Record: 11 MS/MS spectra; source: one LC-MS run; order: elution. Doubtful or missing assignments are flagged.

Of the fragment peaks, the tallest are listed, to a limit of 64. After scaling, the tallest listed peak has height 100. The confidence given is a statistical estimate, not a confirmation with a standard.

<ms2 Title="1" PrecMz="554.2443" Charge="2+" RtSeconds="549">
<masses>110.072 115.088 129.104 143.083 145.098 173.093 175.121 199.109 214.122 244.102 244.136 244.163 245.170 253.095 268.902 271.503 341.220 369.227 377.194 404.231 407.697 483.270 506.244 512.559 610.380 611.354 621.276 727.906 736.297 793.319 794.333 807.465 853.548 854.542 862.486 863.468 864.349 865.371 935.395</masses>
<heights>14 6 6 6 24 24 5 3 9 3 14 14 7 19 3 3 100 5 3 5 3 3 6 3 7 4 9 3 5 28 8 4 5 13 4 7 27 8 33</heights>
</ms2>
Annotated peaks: y1 at 175.121 | y3 at 377.194 | y4 at 506.244 | y5 at 621.276 | y6 at 736.297 | y7 at 793.319 | y8 at 864.349 | y9 at 935.395 | b2 at 173.093 | a2 at 145.098 | internal-AAA at 214.122
Match: TAAAGDDEMAR
Match probability: 0.99

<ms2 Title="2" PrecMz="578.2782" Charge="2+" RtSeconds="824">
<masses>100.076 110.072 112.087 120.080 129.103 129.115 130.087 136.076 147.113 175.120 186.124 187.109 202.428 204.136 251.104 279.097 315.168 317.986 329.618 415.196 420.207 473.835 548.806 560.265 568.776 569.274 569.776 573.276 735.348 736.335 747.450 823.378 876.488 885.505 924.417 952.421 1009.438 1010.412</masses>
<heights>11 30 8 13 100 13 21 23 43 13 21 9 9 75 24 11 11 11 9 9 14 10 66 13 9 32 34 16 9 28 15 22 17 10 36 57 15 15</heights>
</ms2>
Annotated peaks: y1 at 147.113 | y2 at 204.136 | y4 at 420.207 | b4 at 573.276 | b5 at 736.335 | b6 at 823.378 | b7 at 952.421 | b8 at 1009.438 | y1-H2O at 129.103 | y1-NH3 at 130.087 | y2-H2O at 186.124 | y2-NH3 at 187.109 | y3-H2O at 315.168 | a1 at 129.115 | a7 at 924.417 | p-H2O^2 at 569.274 | internal-YS at 251.104 | immonium R-NH3 at 112.087 | immonium Y at 136.076 | p-H2O^2 M+1 at 569.776
Match: RTEWYSEGK
Match probability: 0.99

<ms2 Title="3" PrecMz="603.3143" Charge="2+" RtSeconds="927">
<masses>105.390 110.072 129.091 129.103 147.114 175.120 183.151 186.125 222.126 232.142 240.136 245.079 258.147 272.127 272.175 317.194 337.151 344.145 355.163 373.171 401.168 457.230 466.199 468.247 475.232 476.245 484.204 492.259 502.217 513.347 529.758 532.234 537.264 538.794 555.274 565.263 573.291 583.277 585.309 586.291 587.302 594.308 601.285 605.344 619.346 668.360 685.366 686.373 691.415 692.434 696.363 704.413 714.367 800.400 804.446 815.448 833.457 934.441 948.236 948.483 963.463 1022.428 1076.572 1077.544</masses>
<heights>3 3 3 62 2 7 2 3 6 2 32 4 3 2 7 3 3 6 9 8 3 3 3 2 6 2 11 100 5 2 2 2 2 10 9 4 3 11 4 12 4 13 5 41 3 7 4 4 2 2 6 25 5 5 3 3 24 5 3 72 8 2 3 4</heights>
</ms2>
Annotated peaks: y1 at 175.120 | y2 at 232.142 | y4 at 492.259 | y5 at 605.344 | y6 at 704.413 | y7 at 833.457 | y8 at 948.483 | y9 at 1076.572 | y9^2 at 538.794 | b2 at 258.147 | b3 at 373.171 | b4 at 502.217 | b5 at 601.285 | b6 at 714.367 | y4-NH3 at 475.232 | y7-H2O at 815.448 | b2-H2O at 240.136 | b3-H2O at 355.163 | b4-H2O at 484.204 | b5-H2O at 583.277 | b6-H2O at 696.363 | a5 at 573.291 | a6 at 686.373 | p-H2O^2 at 594.308 | internal-DE at 245.079 | internal-DEV at 344.145 | internal-DEVI at 457.230
Match: EKDEVIPYGR
Match probability: 0.99

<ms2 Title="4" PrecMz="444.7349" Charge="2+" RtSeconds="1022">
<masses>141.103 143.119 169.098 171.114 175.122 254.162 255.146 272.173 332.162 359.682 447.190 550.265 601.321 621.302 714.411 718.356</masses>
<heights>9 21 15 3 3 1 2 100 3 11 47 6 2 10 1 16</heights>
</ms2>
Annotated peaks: y1 at 175.122 | y2 at 272.173 | y4 at 550.265 | y5 at 621.302 | y6 at 718.356 | y6^2 at 359.682 | b2 at 171.114 | y2-H2O at 254.162 | y2-NH3 at 255.146 | a2 at 143.119 | internal-PA-CO at 141.103 | internal-PA at 169.098 | internal-PAY at 332.162 | internal-PAYD at 447.190
Match: GIPAYDPR
Match probability: 0.99

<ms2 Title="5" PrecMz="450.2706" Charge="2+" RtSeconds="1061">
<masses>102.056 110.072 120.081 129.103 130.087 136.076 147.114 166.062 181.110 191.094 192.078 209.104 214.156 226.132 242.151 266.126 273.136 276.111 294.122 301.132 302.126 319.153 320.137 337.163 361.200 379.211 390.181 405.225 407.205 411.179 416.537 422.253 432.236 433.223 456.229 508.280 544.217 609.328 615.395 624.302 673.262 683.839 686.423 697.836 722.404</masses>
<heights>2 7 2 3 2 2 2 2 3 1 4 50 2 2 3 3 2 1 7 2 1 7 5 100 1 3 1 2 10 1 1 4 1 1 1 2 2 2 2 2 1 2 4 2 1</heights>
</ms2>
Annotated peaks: y1 at 147.114 | y7 at 686.423 | y1-H2O at 129.103 | y1-NH3 at 130.087
Match: GGVAANIGIK
Match probability: 0.45

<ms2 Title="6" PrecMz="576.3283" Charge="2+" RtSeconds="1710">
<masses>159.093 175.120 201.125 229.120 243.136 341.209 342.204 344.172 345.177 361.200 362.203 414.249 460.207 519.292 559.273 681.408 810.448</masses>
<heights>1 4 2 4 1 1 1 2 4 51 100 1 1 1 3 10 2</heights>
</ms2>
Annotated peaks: y1 at 175.120 | y4 at 414.249 | y7 at 681.408 | y7^2 at 341.209 | y8 at 810.448 | b2 at 229.120 | b3 at 342.204 | a2 at 201.125
Match: DLLEPGLPAAR
Match probability: 0.90

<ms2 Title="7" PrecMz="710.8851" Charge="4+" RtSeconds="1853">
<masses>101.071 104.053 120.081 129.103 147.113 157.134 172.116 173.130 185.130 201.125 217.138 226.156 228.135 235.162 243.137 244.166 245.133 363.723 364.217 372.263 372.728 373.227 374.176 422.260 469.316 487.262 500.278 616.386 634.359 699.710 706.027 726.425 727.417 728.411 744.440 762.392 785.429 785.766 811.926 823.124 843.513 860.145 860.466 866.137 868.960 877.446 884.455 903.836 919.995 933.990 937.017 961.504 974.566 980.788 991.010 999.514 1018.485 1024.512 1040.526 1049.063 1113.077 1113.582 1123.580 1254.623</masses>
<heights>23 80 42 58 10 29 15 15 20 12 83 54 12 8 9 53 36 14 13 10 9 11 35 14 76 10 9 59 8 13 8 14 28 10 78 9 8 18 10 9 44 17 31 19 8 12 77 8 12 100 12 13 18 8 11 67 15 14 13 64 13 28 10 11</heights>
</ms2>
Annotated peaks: nothing assigned
Match: not identified

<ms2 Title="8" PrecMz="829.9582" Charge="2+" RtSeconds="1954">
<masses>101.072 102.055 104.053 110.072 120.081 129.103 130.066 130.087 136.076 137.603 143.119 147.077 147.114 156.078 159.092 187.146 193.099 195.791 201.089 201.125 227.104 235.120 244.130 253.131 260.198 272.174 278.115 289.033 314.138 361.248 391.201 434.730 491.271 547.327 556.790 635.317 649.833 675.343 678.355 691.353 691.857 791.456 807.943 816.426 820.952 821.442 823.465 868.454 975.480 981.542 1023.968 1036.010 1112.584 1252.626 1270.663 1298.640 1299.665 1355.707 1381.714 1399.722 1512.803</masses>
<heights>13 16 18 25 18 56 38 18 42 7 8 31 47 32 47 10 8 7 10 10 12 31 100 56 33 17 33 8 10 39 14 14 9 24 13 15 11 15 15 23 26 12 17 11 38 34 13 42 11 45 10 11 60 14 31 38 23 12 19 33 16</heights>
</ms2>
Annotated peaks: y1 at 147.114 | y2 at 260.198 | y3 at 361.248 | y4 at 547.327 | y5 at 678.355 | y6 at 791.456 | b8 at 868.454 | b8^2 at 434.730 | b9 at 981.542 | b9^2 at 491.271 | b10 at 1112.584 | b10^2 at 556.790 | b11 at 1298.640 | b11^2 at 649.833 | b12 at 1399.722 | b13 at 1512.803 | y1-H2O at 129.103 | y1-NH3 at 130.087 | b12-H2O at 1381.714 | b12-H2O^2 at 691.353 | b12-NH3^2 at 691.857 | a11 at 1270.663 | p-H2O^2 at 820.952 | p-NH3^2 at 821.442 | immonium E at 102.055 | immonium M at 104.053 | immonium W at 159.092
Match: IPLRGSEDIMWTIK
Match probability: 0.85

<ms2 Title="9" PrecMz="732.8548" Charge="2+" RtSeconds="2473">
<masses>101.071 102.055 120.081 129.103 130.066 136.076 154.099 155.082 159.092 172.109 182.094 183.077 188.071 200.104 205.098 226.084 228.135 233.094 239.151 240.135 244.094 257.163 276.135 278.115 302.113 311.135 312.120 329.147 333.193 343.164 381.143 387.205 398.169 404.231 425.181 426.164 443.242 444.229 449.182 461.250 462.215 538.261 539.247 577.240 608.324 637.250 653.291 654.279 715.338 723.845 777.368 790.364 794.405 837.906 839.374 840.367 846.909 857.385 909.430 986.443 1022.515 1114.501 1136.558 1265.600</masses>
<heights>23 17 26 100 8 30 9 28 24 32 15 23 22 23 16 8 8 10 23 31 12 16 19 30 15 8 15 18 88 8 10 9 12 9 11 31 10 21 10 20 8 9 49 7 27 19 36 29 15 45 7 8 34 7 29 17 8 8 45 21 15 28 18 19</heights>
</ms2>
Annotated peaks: y1 at 205.098 | y2 at 333.193 | y3 at 461.250 | y4 at 608.324 | y5 at 794.405 | y6 at 909.430 | y7 at 1022.515 | y8 at 1136.558 | y9 at 1265.600 | b2 at 200.104 | b3 at 329.147 | b7 at 857.385 | y3-H2O at 443.242 | y3-NH3 at 444.229 | y5-NH3 at 777.368 | b2-H2O at 182.094 | b2-NH3 at 183.077 | b3-H2O at 311.135 | b3-NH3 at 312.120 | b4-H2O at 425.181 | b4-NH3 at 426.164 | b5-H2O at 538.261 | b5-NH3 at 539.247 | b6-H2O at 653.291 | b6-NH3 at 654.279 | b7-H2O at 839.374 | b8-H2O at 986.443 | b9-H2O at 1114.501 | a1 at 101.071 | a2 at 172.109 | p-H2O^2 at 723.845 | internal-EN-H2O at 226.084 | internal-NL at 228.135 | internal-EN at 244.094 | internal-QK at 257.163 | internal-FQ at 276.135 | internal-DW at 302.113 | internal-NLD at 343.164 | internal-FQK at 404.231 | internal-DWF at 449.182 | internal-WFQ at 462.215 | internal-DWFQ at 577.240 | immonium E at 102.055 | immonium F at 120.081 | immonium W at 159.092
Match: QAENLDWFQKW
Match probability: 0.99

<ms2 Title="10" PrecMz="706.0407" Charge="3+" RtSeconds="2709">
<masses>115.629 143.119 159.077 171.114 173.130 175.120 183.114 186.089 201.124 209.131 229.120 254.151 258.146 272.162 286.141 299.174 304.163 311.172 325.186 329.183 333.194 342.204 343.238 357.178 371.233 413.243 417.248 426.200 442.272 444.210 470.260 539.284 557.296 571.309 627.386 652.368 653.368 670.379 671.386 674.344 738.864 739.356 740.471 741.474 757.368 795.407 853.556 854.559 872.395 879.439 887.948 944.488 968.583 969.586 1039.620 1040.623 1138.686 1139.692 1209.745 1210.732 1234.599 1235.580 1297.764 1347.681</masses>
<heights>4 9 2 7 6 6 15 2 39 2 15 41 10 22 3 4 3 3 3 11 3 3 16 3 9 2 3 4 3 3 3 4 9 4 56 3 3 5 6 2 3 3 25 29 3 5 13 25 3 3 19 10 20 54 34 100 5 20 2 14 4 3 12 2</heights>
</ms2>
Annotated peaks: y2 at 333.194 | y6 at 757.368 | y7 at 872.395 | y10 at 1234.599 | y11 at 1347.681 | y11^2 at 674.344 | y12^2 at 738.864 | y13^2 at 795.407 | y15^2 at 887.948 | y16^2 at 944.488 | b2 at 229.120 | b3 at 342.204 | y6-H2O at 739.356 | y15-NH3^2 at 879.439 | a2 at 201.124
Match: DLLGQLELSFKDGETHWK
Match probability: 0.90

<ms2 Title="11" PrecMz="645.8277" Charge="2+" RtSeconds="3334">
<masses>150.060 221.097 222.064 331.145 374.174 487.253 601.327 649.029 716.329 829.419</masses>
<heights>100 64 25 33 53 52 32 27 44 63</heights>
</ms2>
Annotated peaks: y1 at 150.060 | y2 at 221.097 | b6 at 716.329 | b7 at 829.419 | y3-H2O at 331.145 | internal-PFE at 374.174 | internal-PFEI at 487.253
Match: EVNPFEIIQAM
Match probability: 0.90

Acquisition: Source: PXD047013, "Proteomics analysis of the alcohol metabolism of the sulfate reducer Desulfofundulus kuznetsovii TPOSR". Source organism: Desulfofundulus sp. TPOSR. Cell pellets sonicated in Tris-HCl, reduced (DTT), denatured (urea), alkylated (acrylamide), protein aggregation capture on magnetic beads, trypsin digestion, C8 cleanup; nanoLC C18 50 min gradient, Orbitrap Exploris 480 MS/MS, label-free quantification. Peptides were generated by digestion with trypsin. Instrument and fragmentation method: Orbitrap Exploris 480, HCD.